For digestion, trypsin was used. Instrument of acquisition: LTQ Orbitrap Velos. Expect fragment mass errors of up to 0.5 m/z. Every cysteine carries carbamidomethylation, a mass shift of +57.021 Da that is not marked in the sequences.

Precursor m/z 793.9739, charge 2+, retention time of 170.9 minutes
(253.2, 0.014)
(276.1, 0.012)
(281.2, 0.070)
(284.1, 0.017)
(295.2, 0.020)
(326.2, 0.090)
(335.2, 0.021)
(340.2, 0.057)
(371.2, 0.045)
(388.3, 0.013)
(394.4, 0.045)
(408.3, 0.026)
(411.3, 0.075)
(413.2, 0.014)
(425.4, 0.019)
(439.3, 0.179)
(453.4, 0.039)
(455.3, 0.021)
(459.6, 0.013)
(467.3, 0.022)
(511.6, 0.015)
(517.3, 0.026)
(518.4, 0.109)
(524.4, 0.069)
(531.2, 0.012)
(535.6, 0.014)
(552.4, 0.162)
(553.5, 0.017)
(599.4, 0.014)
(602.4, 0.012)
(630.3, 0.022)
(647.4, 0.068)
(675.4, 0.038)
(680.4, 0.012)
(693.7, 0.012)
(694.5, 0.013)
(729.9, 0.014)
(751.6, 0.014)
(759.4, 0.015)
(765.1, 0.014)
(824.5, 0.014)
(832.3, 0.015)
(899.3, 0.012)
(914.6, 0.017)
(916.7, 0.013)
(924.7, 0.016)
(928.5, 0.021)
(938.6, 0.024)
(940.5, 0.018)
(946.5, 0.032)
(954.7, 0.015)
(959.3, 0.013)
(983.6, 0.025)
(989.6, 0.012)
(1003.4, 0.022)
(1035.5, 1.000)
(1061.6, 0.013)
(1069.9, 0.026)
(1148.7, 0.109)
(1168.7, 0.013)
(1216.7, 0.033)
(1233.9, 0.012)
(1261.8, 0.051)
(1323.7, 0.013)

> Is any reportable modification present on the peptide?
No.

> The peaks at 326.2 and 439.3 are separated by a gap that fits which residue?
Spacing 113.1 -> leucine or isoleucine (L/I), residue mass 113.1.

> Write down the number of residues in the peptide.
13 residues.

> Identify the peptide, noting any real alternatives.
VLLLLPQYEFPVR (near certain)

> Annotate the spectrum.
1035.5 [y8], 439.3 [b4], 552.4 [b5], 518.4 [y4], 1148.7 [y9], 326.2 [b3], 411.3 [a4], 524.4 [a5], 647.4 [y5], 1261.8 [y10], 371.2 [y3], 1216.7 [b10], 938.6 [y7], 630.3 [y5-NH3], 553.5 [b5 isotope]

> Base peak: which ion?
Identity of m/z 1035.5: y8 - the last 8 residues (PQYEFPVR), charge 1+.

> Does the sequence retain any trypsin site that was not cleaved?
The peptide contains none.

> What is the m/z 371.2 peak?
The ion observed at m/z 371.2 is y3. It represents the last 3 residues (PVR), charge 1+.